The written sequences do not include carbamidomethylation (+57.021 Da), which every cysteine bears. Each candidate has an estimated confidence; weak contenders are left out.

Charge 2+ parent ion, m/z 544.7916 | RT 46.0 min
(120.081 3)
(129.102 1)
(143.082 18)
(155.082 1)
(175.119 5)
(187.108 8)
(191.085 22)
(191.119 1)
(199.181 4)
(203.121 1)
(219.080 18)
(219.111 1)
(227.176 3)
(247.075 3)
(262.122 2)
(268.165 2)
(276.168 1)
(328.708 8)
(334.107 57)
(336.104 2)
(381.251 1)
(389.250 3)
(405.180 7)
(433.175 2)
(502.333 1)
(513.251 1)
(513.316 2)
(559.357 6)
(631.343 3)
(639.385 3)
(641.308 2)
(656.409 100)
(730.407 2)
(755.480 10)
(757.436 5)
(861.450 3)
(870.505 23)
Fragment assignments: {"175.119": "y1", "276.168": "y2", "389.250": "y3", "502.333": "y4", "559.357": "y5", "656.409": "y6", "328.708": "y6²⁺", "755.480": "y7", "870.505": "y8", "219.080": "b2", "334.107": "b3", "433.175": "b4", "639.385": "y6-NH3", "191.085": "a2", "405.180": "a4", "155.082": "internal PG", "199.181": "internal IL-CO", "227.176": "internal IL", "247.075": "internal MD", "268.165": "internal PGI", "381.251": "internal PGIL"}
Top candidate: SMDVPGILTR (99%)
Modifications: none; Molecular formula: C46H81N13O15S; Calculated mass: 1087.5696 Da; Precursor error: -0.9 ppm; Cleavages seen: 8 of 9; Protein: Glutamyl-tRNA(Gln) amidotransferase subunit A, mitochondrial (QRSL1, Q9H0R6); Organism: Homo sapiens; Order not shown by the fragments: S1-M2

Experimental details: organism=Homo sapiens. For these spectra the fragmentation method was HCD.